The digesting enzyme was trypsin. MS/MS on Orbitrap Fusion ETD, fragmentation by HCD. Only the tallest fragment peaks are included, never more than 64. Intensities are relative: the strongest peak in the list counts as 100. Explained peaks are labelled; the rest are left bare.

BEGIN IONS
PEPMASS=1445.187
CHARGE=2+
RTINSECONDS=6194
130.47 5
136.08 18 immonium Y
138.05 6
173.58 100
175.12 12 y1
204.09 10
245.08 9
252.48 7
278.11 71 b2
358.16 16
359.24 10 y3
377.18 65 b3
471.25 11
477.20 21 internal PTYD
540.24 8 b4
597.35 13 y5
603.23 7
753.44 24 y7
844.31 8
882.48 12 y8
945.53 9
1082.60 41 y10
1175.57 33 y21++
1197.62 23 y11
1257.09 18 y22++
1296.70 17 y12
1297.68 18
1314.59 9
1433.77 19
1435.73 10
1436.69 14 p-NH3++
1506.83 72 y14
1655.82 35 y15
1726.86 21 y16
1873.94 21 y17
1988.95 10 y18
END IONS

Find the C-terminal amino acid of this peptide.
The residue is arginine (R).

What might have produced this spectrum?
YNVYPTYDFAC(mmts)PIVDSIEGVTHALR
How sure: 99%
Competing matches: none close

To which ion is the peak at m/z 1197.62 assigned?
mz=1197.62; ion=y11; description=the last 11 residues (DSIEGVTHALR), charge 1+